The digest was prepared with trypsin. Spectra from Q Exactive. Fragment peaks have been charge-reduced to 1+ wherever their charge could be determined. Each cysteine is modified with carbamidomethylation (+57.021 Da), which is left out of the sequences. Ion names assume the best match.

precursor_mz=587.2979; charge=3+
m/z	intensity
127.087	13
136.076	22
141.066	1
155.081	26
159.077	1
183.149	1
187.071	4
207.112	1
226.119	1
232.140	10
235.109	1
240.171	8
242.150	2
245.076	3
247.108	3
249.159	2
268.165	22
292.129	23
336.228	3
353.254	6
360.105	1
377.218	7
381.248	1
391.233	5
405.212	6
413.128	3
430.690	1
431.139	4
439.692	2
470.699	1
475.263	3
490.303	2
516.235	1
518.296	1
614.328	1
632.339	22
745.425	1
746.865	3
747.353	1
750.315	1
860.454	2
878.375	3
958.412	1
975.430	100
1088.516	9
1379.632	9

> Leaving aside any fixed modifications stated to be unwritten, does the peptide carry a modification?
No, there is none to report.

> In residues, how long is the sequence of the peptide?
16 residues.

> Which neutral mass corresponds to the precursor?
1758.872 Da = 3 × (m/z − 1.00728).

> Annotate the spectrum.
- 232.140: y2 +GR
- 475.263: y4 +KD
- 750.315: y6 +CD
- 878.375: y7 +Q
- 439.692: y7++
- 975.430: y8 +P
- 1088.516: y9 +I
- 1379.632: y12 +GAY
- 746.865: y13++ +I
- 155.081: b2 +GP
- 268.165: b3 +L
- 381.248: b4 +I
- 430.690: y7-H2O++
- 958.412: y8-NH3
- 127.087: a2
- 240.171: a3
- 353.254: a4
- 207.112: int(AY-CO)
- 226.119: int(PQ)
- 235.109: int(AY)
- 242.150: int(IGA)
- 292.129: int(GAY)
- 405.212: int(IGAY)
- 136.076: Y immonium

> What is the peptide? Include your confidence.
1) GPLIGAYIPQCDKDGR	secure, 99%

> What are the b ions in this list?
b2, b3 and b4.